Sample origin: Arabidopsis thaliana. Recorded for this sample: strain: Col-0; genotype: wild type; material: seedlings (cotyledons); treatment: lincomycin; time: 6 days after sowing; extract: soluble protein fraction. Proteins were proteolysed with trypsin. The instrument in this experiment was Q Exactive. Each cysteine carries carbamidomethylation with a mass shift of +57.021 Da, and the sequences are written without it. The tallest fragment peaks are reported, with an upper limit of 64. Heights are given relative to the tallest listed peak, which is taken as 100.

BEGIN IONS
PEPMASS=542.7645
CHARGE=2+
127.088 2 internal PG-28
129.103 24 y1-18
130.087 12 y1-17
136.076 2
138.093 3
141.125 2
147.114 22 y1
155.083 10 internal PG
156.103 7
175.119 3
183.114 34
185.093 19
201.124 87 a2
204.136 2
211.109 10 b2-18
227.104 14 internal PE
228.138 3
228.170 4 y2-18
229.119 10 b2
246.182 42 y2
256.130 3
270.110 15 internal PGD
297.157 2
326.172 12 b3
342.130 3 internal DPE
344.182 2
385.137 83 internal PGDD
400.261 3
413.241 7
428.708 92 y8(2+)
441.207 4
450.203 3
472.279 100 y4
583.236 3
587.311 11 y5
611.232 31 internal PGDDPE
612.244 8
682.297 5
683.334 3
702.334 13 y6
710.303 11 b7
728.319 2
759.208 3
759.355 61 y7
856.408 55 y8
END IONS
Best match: EVPGDDPEVK [secure, 99%]
Elemental formula: C46H73N11O19
Mass error: +5.6 ppm
Explained intensity: 85%
Bond coverage: 8 of 9
Order not shown by the fragments: E1-V2